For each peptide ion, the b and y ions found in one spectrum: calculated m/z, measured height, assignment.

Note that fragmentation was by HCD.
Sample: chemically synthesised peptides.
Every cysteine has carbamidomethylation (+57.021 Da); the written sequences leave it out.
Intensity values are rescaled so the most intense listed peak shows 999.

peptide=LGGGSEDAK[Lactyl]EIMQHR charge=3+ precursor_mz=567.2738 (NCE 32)
171.113	785	b2
175.119	707	y1
228.134	136	b3
286.142	43	y4^2
312.178	642	y2
342.684	51	y5^2
372.188	38	b5
407.205	28	y6^2
440.236	549	y3
501.230	48	b6
507.263	230	y7^2
508.730	22	b10^2
542.782	260	y8^2
571.277	900	y4
600.296	236	y9^2
664.817	190	y10^2
684.361	485	y5
708.333	122	y11^2
736.844	217	y12^2
765.354	365	y13^2
793.865	999	y14^2
813.404	785	y6
887.411	33	b9
1013.520	505	y7
1016.453	135	b10
1084.557	248	y8
1129.537	12	b11
1199.584	311	y9
1328.626	28	y10
1472.680	9	y12

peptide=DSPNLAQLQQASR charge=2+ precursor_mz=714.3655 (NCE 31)
175.119	681	y1
262.151	114	y2
333.188	170	y3
414.162	154	b4
415.728	23	y7^2
461.247	620	y4
527.246	148	b5
564.810	27	y10^2
589.305	499	y5
598.283	127	b6
613.336	549	y11^2
702.389	513	y6
830.448	666	y7
901.485	999	y8
1014.569	322	y9
1095.543	11	b10
1128.612	64	y10
1166.580	11	b11
1225.665	37	y11

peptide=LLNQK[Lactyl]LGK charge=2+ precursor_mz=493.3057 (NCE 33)
147.113	125	y1
204.134	208	y2
227.175	185	b2
317.218	164	y3
341.218	26	b3
380.222	15	y6^2
436.764	16	y7^2
517.334	236	y4
645.393	131	y5
669.393	45	b5
759.436	999	y6
872.520	309	y7

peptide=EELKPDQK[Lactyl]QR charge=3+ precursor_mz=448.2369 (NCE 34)
175.119	856	y1
252.150	47	y3^2
259.092	60	b2
303.178	633	y2
422.220	516	y6^2
486.267	415	y7^2
503.294	583	y3
631.352	325	y4
746.379	380	y5
843.432	999	y6

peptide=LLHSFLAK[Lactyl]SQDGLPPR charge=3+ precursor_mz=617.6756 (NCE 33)
175.119	304	y1
185.116	180	y3^2
272.172	131	y2
364.234	151	b3
369.224	999	y3
451.266	60	b4
482.309	85	y4
491.790	24	b8^2
535.306	26	b9^2
539.330	769	y5
598.335	200	b5
599.335	67	b10^2
654.357	579	y6
711.419	252	b6
782.456	245	b7
869.448	448	y8
982.572	158	b8
1069.604	69	b9
1369.711	82	b12

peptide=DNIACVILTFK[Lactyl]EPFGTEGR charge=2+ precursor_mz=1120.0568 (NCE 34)
175.119	148	y1
230.077	634	b2
232.140	188	y2
343.161	451	b3
361.183	65	y3
414.198	266	b4
462.231	44	y4
519.252	161	y5
763.373	999	y7
892.416	357	y8
1092.532	541	y9
1239.600	593	y10
1340.648	764	y11
1453.732	620	y12
1566.816	416	y13
1665.885	142	y14

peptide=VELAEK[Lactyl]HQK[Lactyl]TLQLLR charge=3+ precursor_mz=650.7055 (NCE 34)
175.119	325	y1
229.118	999	b2
288.203	150	y2
342.202	76	b3
401.287	158	y3
529.346	224	y4
536.330	23	y8^2
604.859	485	y9^2
642.430	203	y5
704.917	430	y10^2
743.477	391	y6
769.438	184	y11^2
775.415	23	b12^2
804.957	691	y12^2
861.499	883	y13^2
926.020	280	y14^2
943.594	453	y7
1071.652	651	y8
1208.711	534	y9
1408.827	67	y10
1537.870	31	y11
1608.907	16	y12

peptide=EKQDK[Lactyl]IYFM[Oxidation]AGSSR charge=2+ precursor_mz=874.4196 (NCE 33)
175.119	172	y1
258.145	261	b2
262.151	70	y2
349.183	87	y3
386.203	352	b3
406.204	275	y4
477.242	410	y5
501.230	192	b4
624.277	289	y6
701.346	147	b5
771.345	427	y7
809.898	155	y13^2
814.430	85	b6
934.409	999	y8
977.494	44	b7
1047.493	437	y9
1247.609	270	y10
1362.636	323	y11
1490.694	142	y12

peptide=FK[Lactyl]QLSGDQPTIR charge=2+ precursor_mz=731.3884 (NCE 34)
175.119	266	y1
288.203	61	y2
348.192	702	b2
476.250	338	b3
486.303	291	y4
589.334	34	b4
614.362	573	y5
676.366	23	b5
729.389	53	y6
786.410	353	y7
873.442	830	y8
986.527	800	y9
1114.585	999	y10
1314.701	65	y11